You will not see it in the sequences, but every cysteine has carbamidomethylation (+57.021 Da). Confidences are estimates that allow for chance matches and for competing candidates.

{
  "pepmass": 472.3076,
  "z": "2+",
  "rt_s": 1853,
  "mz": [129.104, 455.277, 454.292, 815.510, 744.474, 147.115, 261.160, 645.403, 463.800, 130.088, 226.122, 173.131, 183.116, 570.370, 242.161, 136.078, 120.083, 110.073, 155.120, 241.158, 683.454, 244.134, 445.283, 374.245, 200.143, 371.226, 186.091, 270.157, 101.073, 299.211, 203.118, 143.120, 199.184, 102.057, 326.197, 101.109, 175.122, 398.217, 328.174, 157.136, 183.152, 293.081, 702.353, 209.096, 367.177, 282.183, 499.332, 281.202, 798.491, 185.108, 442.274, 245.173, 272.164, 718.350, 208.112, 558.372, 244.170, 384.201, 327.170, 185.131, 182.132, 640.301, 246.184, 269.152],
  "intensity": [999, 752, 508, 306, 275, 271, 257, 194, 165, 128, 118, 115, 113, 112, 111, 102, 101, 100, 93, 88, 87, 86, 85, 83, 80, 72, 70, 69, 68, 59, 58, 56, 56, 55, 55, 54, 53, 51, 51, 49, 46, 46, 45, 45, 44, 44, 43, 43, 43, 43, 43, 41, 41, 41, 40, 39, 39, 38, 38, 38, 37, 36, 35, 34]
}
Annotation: 129.104 -> y1-H2O, 815.510 -> y8, 744.474 -> y7, 147.115 -> y1, 261.160 -> y2, 645.403 -> y6, 130.088 -> y1-NH3, 183.116 -> b2-NH3, 570.370 -> b6, 683.454 -> b7, 244.134 -> y2-NH3, 445.283 -> y4, 374.245 -> y3, 200.143 -> b2, 299.211 -> b3, 101.109 -> a1, 282.183 -> b3-NH3, 499.332 -> b5, 281.202 -> b3-H2O, 798.491 -> y8-NH3, 272.164 -> internal SLA, 558.372 -> y5, 182.132 -> b2-H2O
ID: KAVSLAINK
Confidence in the match: 99%
Modified residues: none; Chemical formula: C42H78N12O12; Calculated mass: 942.5862 Da; Mass error: +15.3 ppm; Intensity explained: 48%; Bonds covered: 8 of 8; Observed mass: 942.601 Da; Stretches of unproven order: none

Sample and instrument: The peptides come from proteins digested with trypsin. Spectra from Q Exactive HF-X, fragmentation method HCD.